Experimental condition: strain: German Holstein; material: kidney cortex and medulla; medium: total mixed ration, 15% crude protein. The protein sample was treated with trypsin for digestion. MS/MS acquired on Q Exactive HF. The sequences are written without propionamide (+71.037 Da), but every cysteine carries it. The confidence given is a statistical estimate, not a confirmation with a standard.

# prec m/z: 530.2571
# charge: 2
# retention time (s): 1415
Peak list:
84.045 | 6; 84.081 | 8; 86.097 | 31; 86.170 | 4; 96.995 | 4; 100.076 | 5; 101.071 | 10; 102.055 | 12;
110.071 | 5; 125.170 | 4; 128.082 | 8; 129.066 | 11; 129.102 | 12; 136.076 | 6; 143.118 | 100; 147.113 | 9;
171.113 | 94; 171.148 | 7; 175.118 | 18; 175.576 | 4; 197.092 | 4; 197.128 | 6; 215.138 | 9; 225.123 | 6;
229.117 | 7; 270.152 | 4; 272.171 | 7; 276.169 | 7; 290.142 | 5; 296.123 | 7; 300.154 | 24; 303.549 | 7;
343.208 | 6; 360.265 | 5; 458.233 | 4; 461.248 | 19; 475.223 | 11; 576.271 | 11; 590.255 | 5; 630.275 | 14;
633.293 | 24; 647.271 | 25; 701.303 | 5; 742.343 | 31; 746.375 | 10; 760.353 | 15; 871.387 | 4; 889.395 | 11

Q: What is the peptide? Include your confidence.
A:
- VAESENPGTR [99%]

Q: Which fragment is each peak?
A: 175.118 (y1), 276.169 (y2), 760.353 (y7), 889.395 (y8), 171.113 (b2), 300.154 (b3), 630.275 (b6), 742.343 (y7-H2O), 871.387 (y8-H2O), 143.118 (a2), 84.045 (E-H2O immonium), 102.055 (E immonium)

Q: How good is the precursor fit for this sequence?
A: m/z (calc) = 530.2569; error = +0.4 ppm.

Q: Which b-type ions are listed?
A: b2, b3 and b6.

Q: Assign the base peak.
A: That peak, m/z 143.118, is a2: the first 2 residues (VA), charge 1+, minus CO.